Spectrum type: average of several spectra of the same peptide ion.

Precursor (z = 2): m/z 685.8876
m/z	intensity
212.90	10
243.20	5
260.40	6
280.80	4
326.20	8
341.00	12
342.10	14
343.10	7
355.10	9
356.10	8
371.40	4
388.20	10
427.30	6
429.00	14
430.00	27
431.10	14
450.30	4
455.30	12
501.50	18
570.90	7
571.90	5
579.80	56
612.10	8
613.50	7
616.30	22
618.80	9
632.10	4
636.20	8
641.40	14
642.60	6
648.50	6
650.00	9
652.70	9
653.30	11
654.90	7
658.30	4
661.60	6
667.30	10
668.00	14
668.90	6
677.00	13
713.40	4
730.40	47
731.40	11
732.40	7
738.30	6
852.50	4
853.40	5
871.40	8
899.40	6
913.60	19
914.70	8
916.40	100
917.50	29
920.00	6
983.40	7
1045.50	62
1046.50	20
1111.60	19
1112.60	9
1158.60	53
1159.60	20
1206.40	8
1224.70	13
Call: VLLEWNDLQLK [0.99]
Molecular formula: C64H103N15O18 | Calculated mass: 1369.7606 Da | Backbone bonds with an ion: 9 of 10 | From protein: NuA4 acetyltransferase complex subunit Tra2 (tra2, Q10064) | Residues: 1927-1937 | Organism: Schizosaccharomyces pombe
Identified fragments:
| m/z | ion |
|---|---|
| 243.20 | y2-NH3 |
| 326.20 | b3 |
| 388.20 | y3 |
| 427.30 | a4 |
| 455.30 | b4 |
| 501.50 | y4 |
| 579.80 | y9 2+ |
| 616.30 | y5 |
| 641.40 | b5 |
| 642.60 | b5 isotope |
| 677.00 | precursor-H2O 2+ |
| 713.40 | y6-NH3 |
| 730.40 | y6 |
| 731.40 | y6 isotope |
| 738.30 | b6-NH3 |
| 852.50 | b7-H2O |
| 853.40 | b7-NH3 |
| 899.40 | y7-NH3 |
| 916.40 | y7 |
| 917.50 | y7 isotope |
| 983.40 | b8 |
| 1045.50 | y8 |
| 1046.50 | y8 isotope |
| 1111.60 | b9 |
| 1112.60 | b9 isotope |
| 1158.60 | y9 |
| 1159.60 | y9 isotope |
| 1224.70 | b10 |

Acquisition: The origin of the sample is Schizosaccharomyces pombe. Peptide fragmentation: CID. MS2 resolution: low (0.5 m/z tolerance).